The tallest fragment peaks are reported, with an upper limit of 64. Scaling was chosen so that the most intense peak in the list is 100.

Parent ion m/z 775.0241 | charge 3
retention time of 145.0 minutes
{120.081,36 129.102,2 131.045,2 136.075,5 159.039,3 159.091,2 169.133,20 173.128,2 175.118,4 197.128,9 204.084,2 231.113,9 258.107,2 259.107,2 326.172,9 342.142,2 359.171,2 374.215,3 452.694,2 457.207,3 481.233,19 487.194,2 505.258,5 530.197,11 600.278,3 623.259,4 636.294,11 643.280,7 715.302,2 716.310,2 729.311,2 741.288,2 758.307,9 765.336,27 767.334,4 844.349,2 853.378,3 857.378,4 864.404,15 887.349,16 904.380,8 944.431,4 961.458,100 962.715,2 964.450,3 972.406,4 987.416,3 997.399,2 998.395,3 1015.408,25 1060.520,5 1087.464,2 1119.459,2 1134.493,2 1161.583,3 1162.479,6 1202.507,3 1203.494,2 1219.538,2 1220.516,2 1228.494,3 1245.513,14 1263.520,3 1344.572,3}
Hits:
1) [Carbamyl]-DSFHLDEQFTVPVEMMQAR, 85%
Precursor error: +4.1 ppm; Backbone bonds with an ion: 15 of 18; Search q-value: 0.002; Protein match: Alpha-2-antiplasmin (SERPINF2, P08697); Organism: Homo sapiens; Precursor neutral mass: 2322.050 Da; Order taken from the database: S2-H4, Q17-A18
Ions assigned: 175.118 [y1], 374.215 [y3], 505.258 [y4], 636.294 [y5], 765.336 [y6], 864.404 [y7], 961.458 [y8], 481.233 [y8++], 1060.520 [y9], 1161.583 [y10], 159.039 [b1], 530.197 [b4], 643.280 [b5], 758.307 [b6], 887.349 [b7], 1015.408 [b8], 1162.479 [b9], 1263.520 [b10], 944.431 [y8-NH3], 997.399 [b8-H2O], 1245.513 [b10-H2O], 623.259 [b10-H2O++], 1344.572 [b11-H2O], 131.045 [a1], 987.416 [a8], 169.133 [int VP-CO], 197.128 [int VP], 258.107 [int EQ], 326.172 [int PVE], 457.207 [int PVEM], 716.310 [int PVEMMQ], 120.081 [Imm-F]

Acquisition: Material from Homo sapiens was analysed. Experimental condition: material: L-PRF conditioned medium; extract: conditioned medium, 3 kDa ultrafiltration. The digesting enzyme was trypsin. Instrument: LTQ Orbitrap Elite, HCD.